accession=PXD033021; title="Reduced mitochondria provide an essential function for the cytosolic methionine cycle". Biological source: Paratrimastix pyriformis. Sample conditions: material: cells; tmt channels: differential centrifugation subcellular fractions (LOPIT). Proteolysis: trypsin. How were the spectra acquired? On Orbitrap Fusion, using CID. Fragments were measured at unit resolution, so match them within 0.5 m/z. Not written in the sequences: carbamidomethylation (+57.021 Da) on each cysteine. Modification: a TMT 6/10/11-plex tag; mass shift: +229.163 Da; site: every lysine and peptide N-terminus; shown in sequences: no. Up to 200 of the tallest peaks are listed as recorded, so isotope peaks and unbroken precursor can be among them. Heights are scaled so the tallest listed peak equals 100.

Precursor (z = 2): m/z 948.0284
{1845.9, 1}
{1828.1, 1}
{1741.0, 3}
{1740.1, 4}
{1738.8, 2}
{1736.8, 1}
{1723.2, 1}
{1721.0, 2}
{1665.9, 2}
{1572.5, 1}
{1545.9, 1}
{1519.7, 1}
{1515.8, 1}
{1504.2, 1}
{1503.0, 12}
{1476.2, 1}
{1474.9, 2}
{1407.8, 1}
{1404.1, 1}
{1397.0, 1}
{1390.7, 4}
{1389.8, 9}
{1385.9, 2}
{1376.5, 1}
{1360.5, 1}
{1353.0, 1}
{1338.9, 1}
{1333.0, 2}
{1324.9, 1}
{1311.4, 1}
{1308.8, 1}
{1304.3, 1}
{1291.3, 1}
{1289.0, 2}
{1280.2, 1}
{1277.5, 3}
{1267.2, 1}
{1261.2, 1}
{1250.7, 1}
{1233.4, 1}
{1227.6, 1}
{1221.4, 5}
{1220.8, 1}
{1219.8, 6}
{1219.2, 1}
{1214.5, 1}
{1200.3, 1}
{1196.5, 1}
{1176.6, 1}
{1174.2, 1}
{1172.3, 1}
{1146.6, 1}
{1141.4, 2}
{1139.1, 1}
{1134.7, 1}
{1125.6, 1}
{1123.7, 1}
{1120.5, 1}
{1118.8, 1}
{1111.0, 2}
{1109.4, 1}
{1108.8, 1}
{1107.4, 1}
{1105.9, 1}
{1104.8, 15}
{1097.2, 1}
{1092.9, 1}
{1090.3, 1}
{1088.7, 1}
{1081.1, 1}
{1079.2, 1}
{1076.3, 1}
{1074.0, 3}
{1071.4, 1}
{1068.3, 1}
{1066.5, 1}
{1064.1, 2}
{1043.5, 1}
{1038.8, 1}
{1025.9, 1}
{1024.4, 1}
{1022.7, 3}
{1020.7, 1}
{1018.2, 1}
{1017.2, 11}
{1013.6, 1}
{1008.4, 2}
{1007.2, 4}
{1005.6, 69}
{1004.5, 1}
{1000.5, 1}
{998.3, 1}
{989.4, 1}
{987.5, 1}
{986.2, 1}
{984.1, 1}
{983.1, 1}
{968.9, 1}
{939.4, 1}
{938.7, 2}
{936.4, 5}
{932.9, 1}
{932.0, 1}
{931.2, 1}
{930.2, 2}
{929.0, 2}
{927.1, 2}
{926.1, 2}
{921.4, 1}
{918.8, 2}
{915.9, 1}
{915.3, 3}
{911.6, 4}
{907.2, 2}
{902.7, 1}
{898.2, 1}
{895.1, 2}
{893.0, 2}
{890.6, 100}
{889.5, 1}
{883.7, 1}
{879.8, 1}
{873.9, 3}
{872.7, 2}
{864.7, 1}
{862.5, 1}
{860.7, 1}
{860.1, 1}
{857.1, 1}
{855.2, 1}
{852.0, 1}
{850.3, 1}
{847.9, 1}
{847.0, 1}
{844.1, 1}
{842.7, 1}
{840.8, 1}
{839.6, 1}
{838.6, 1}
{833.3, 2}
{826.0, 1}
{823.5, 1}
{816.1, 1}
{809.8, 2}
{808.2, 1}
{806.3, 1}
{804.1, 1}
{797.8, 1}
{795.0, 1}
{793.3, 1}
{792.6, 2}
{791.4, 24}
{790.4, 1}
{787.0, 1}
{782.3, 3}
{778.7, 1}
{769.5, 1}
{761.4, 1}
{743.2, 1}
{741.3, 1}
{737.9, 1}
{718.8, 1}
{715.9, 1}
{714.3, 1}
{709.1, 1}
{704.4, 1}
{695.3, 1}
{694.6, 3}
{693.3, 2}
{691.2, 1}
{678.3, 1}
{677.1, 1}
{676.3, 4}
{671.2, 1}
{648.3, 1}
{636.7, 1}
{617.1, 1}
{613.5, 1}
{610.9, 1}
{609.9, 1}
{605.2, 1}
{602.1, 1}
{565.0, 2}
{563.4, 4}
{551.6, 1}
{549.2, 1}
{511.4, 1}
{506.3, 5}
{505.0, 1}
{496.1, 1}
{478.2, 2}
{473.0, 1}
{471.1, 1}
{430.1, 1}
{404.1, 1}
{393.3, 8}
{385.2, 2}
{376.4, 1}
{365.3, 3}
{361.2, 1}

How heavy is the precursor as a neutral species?
1894.042 Da, obtained as 2 × (m/z − 1.00728).

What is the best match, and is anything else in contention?
YIGLDVDPTSLAFVR - high, 99%

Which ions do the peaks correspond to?
890.6 -> y_8 or b_6 | 1005.6 -> y_9 | 791.4 -> b_5 | 1104.8 -> y_10 | 1503.0 -> y_14 | 1389.8 -> y_13 | 393.3 -> b_1 | 1219.8 -> y_11 | 506.3 -> b_2 | 1390.7 -> y_13 13C | 563.4 -> b_3 | 365.3 -> a_1 | 1721.0 -> b_14 | 1474.9 -> b_12 | 792.6 -> b_5 13C | 1105.9 -> y_10 13C | 1220.8 -> y_11 13C

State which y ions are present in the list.
y9, y10, y11, y13 and y14.

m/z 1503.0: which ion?
The identity of the m/z 1503.0 peak is y_14: the last 14 residues (IGLDVDPTSLAFVR), charge 1+.

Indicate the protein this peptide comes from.
Ubiquitin thioesterase OTU1 (PAPYR_6932, A0ABQ8UE52), residues 384 to 398.